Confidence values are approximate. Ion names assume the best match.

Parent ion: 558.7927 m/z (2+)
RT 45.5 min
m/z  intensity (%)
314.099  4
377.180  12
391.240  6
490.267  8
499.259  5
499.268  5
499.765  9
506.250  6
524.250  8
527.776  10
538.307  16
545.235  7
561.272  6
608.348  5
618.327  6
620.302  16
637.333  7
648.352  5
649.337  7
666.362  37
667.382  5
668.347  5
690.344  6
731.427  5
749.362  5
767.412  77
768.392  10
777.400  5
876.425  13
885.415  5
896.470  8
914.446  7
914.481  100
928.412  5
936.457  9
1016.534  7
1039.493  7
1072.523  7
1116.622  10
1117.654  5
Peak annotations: y3+ +LMK at 391.240 | y4+ +F at 538.307 | y5+ +Q at 666.362 | y6+ +T at 767.412 | y7+ +F at 914.481 | y5-NH3+ at 649.337 | y7-H2O+ at 896.470 | y8-H2O++ at 499.259 | b5-H2O+ at 561.272 | int(FTQ) at 377.180 | int(TQFL) at 490.267 | int(FTQF) at 524.250
Assignment: TTFTQFLMK, 99%
Precursor mass error: +2.1 ppm
Backbone bonds with an ion: 5 of 8
Taxon: Chryseobacterium nematophagum
Neutral mass: 1115.571 Da
Order not fixed by the main ion series: L7-K9

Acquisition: Taxonomy: Chryseobacterium nematophagum. The sample: material: culture supernatant (secreted proteins); time: overnight culture; extract: TCA precipitation. The enzyme used for digestion was trypsin. The measurements were made on timsTOF HT.